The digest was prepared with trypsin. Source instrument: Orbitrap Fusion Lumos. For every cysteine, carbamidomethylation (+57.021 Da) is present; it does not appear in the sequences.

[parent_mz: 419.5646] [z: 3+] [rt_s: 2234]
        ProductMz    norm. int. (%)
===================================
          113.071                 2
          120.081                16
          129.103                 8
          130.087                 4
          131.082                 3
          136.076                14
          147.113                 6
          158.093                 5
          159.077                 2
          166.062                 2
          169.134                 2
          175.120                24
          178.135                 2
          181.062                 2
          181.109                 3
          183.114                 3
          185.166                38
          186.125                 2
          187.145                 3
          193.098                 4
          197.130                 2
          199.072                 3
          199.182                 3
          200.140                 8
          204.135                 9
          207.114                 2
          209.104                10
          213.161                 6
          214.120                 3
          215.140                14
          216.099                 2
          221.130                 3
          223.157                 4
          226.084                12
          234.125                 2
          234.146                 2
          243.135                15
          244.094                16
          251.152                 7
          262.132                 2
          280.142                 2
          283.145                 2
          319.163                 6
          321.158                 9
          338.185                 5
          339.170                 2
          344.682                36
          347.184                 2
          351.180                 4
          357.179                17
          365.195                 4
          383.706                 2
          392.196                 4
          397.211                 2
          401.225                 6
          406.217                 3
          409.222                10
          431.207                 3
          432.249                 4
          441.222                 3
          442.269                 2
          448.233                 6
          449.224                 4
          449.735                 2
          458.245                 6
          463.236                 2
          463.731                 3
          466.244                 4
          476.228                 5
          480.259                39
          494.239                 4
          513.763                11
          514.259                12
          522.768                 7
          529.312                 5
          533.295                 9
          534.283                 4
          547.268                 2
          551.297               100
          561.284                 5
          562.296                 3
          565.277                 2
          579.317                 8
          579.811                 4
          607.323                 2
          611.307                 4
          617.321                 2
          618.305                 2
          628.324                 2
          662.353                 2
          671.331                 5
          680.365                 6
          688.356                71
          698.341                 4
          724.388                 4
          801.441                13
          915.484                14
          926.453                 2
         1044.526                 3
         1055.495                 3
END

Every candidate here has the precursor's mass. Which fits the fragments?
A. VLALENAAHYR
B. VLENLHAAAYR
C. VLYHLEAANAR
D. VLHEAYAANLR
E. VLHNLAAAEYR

B, sequence VLENLHAAAYR. The b and y ion matches total 7 for A, 14 for B, 5 for C, 6 for D and 7 for E.

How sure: very high
Assigned peaks: y5 (551.30), y6 (688.36), y4 (480.26), a2 (185.17), y6++ (344.68), y1 (175.12), int LEN (357.18), int EN (244.09), int LE (243.14), y8 (915.48), immonium Y (136.08), int LE-CO (215.14), y7 (801.44), int EN-H2O (226.08), y9-NH3++ (514.26), y9-H2O++ (513.76), y3 (409.22), int HA (209.10), y2-NH3 (321.16), int LH (251.15), y9++ (522.77), y8++ (458.25), b2 (213.16), y7++ (401.23), y1-NH3 (158.09), y6-NH3 (671.33), y2 (338.19), int LH-CO (223.16), int ENLH (494.24), y3-NH3 (392.20), int HAAA (351.18), int NLH (365.20), int HA-CO (181.11), y9 (1044.53), int AAA (214.12), int HAA (280.14), y4-NH3 (463.24), int EN-CO (216.10), int LEN-H2O (339.17), y8-NH3++ (449.74)